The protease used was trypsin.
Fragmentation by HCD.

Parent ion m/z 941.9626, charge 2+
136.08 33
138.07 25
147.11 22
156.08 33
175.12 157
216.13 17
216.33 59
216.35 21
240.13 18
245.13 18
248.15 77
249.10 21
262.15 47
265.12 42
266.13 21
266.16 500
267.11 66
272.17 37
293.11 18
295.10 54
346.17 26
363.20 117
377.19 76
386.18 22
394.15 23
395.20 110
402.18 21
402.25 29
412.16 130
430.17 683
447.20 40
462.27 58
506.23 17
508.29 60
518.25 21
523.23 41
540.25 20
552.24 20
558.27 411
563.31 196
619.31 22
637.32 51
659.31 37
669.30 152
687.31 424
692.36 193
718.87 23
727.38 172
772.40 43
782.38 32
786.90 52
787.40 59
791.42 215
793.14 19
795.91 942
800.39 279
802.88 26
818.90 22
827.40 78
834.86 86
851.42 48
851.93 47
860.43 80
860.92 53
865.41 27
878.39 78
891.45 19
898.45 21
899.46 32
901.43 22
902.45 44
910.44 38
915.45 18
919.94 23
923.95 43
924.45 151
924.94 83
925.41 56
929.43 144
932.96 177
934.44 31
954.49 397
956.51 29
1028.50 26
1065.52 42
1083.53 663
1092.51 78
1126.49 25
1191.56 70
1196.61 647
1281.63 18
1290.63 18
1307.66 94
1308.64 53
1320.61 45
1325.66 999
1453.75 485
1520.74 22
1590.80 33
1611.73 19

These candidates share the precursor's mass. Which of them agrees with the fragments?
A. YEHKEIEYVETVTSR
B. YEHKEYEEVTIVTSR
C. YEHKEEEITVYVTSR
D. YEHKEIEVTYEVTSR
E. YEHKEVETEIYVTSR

A. Matched b and y fragment ions: 26 for A, 16 for B, 16 for C, 21 for D and 16 for E.

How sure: 99%
Fragment assignments:
mz,ion
175.12,y1
262.15,y2
363.20,y3
462.27,y4
563.31,y5
692.36,y6
791.42,y7
954.49,y8
1083.53,y9
1196.61,y10
1325.66,y11
1453.75,y12
727.38,y12++
1590.80,y13
795.91,y13++
860.43,y14++
293.11,b2
430.17,b3
558.27,b4
687.31,b5
800.39,b6
929.43,b7
1092.51,b8
1191.56,b9
1320.61,b10
1520.74,b12
245.13,y2-NH3
346.17,y3-NH3
1065.52,y9-H2O
1308.64,y11-NH3
786.90,y13-H2O++
787.40,y13-NH3++
851.42,y14-H2O++
412.16,b3-H2O
540.25,b4-H2O
669.30,b5-H2O
782.38,b6-H2O
802.88,b13-NH3++
265.12,a2
659.31,a5
772.40,a6
901.43,a7
932.96,prec-H2O++
249.10,int. EH-H2O
266.16,int. HK
267.11,int. EH
377.19,int. EHK-H2O
395.20,int. EHK
508.29,int. HKEI
136.08,imm Y